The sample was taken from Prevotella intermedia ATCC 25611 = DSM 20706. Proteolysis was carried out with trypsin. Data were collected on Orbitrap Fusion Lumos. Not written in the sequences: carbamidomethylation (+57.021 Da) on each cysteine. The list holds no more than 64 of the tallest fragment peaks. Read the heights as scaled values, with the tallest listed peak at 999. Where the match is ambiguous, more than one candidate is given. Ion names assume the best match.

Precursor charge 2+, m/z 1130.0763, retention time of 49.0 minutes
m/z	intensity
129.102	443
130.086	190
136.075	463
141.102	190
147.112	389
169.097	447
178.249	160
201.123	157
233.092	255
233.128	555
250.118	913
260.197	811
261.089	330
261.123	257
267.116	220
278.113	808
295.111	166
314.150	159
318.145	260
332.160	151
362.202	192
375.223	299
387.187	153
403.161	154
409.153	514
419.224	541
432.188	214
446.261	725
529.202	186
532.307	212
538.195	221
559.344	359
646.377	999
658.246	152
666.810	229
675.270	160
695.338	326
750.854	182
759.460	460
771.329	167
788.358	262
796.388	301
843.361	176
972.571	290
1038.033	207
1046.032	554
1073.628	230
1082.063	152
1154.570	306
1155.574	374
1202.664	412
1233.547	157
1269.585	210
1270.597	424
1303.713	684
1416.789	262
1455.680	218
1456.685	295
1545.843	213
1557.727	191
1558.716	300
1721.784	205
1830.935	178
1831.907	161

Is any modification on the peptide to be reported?
No.

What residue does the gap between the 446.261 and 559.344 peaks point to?
The residue matching the gap of 113.083 is leucine or isoleucine (L/I), residue mass 113.084.

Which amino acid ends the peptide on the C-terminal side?
Lysine, written K.

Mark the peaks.
y1 +K at 147.112, y2 +L at 260.197, y3 +D at 375.223, y4 +A at 446.261, y5 +I at 559.344, y6 +S at 646.377, y7 +I at 759.460, y9 +NV at 972.571, y10 +T at 1073.628, y11 +E at 1202.664, y12 +T at 1303.713, y13 +L at 1416.789, y14 +E at 1545.843, y17 +GNN at 1830.935, y19++ +PY at 1046.032, b2 +PA at 169.097, b8 at 843.361, y1-H2O at 129.102, y1-NH3 at 130.086, b12-H2O at 1269.585, a2 at 141.102, internal-IS at 201.123, internal-PY-CO at 233.128, internal-PY at 261.123, internal-PYG at 318.145, internal-APY at 332.160, internal-SIAD at 387.187, internal-PYGN at 432.188, internal-PYGNNE at 675.270, imm. Y at 136.075

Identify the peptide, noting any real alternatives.
#1 PAPYGNNELTETNVISIADLK (confidence 0.99)

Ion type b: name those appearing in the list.
b2 and b8.

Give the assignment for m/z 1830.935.
m/z 1830.935 = y17; the last 17 residues (GNNELTETNVISIADLK), charge 1+.

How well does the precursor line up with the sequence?
The error is -2.2 ppm relative to the theoretical m/z of 1130.0788.

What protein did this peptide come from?
DUF5689 domain-containing protein (CTM53_00355, A0AAJ3VDA0), residues 33 to 53; it is shared, with other genes numbering 9.